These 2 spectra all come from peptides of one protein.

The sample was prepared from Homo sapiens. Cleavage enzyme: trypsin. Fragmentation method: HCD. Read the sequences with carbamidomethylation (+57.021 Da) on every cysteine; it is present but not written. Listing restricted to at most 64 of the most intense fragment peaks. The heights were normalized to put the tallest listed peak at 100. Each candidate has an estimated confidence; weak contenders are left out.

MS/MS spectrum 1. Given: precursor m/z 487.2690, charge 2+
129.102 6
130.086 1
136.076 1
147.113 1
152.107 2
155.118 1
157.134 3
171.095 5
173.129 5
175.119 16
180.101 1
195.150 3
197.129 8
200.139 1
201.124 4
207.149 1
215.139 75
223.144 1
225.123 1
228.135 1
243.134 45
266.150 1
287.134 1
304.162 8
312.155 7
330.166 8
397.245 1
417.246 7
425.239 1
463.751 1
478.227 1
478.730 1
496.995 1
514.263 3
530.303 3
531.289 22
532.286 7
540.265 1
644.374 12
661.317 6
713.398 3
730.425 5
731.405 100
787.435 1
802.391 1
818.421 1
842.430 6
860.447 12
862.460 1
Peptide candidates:
1. LESLNIQ(+0.98)R - 0.99
Marked peaks:
129.102 6 none
130.086 1 none
136.076 1 none
147.113 1 none
152.107 2 none
155.118 1 none
157.134 3 none
171.095 5 none
173.129 5 SL-CO internal
175.119 16 y1
180.101 1 none
195.150 3 none
197.129 8 none
200.139 1 LN-CO internal
201.124 4 SL internal
207.149 1 none
215.139 75 a2
223.144 1 none
225.123 1 b2-H2O
228.135 1 LN internal
243.134 45 b2
266.150 1 y4 2+
287.134 1 y2-NH3
304.162 8 y2
312.155 7 b3-H2O
330.166 8 b3
397.245 1 none
417.246 7 y3
425.239 1 b4-H2O
463.751 1 none
478.227 1 none
478.730 1 none
496.995 1 none
514.263 3 y4-NH3
530.303 3 none
531.289 22 y4
532.286 7 none
540.265 1 b5-NH3
644.374 12 y5
661.317 6 none
713.398 3 y6-H2O
730.425 5 none
731.405 100 y6
787.435 1 none
802.391 1 none
818.421 1 none
842.430 6 y7-H2O
860.447 12 y7
862.460 1 none

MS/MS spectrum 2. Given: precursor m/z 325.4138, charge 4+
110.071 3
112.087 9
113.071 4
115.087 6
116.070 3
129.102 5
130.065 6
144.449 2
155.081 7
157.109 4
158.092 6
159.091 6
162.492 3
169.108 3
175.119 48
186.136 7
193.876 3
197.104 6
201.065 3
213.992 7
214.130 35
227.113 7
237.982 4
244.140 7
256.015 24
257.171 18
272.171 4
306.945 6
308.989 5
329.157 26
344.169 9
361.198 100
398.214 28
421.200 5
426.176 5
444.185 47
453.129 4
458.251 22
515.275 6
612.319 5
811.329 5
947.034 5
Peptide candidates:
1. RGDDSRPGPWR - 0.99
Marked peaks:
110.071 3 none
112.087 9 imm R-NH3
113.071 4 none
115.087 6 none
116.070 3 none
129.102 5 none
130.065 6 none
144.449 2 none
155.081 7 PG internal
157.109 4 y1-H2O
158.092 6 y1-NH3
159.091 6 imm W
162.492 3 none
169.108 3 none
175.119 48 y1
186.136 7 a2
193.876 3 none
197.104 6 b2-NH3
201.065 3 none
213.992 7 none
214.130 35 b2
227.113 7 none
237.982 4 none
244.140 7 SR internal
256.015 24 none
257.171 18 none
272.171 4 none
306.945 6 none
308.989 5 none
329.157 26 b3
344.169 9 y2-NH3
361.198 100 y2
398.214 28 SRPG internal
421.200 5 b8 2+
426.176 5 b4-H2O
444.185 47 b4
453.129 4 none
458.251 22 y3
515.275 6 y4
612.319 5 y5
811.329 5 none
947.034 5 none

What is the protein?
Eukaryotic translation initiation factor 3 subunit A (EIF3A, Q14152).

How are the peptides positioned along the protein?
LESLNIQR (582-589), RGDDSRPGPWR (1160-1170).

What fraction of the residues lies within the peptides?
Out of 1382 residues, 19; that is 1%.